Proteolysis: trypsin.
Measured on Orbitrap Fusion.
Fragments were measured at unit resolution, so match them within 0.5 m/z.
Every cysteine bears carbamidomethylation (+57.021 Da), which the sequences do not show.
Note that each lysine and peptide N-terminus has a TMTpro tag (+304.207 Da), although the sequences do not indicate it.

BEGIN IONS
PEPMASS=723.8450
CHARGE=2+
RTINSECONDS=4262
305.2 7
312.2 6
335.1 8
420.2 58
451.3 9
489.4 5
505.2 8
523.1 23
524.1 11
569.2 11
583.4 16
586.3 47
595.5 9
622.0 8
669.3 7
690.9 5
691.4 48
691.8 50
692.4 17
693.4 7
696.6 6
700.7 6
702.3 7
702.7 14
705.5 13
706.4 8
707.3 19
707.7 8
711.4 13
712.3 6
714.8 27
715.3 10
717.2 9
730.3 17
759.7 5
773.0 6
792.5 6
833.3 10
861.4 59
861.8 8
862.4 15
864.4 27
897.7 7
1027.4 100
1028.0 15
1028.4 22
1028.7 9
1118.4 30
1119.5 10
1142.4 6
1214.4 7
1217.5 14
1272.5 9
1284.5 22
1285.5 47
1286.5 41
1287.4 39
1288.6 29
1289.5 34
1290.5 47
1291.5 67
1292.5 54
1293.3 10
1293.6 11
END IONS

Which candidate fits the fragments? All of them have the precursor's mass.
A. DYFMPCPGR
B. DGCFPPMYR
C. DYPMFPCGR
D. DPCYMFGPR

A; DYFMPCPGR.

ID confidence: confident, 99%
Annotation:
- y5, 586.3
- y6, 717.2
- y7, 864.4
- y8, 1027.4
- b1, 420.2
- b2, 583.4
- b3, 730.3
- b4, 861.4
- b6, 1118.4
- b8, 1272.5
- y3-NH3, 312.2
- y5-NH3, 569.2
- a3, 702.3
- p-H2O²⁺, 714.8
- b6+i, 1119.5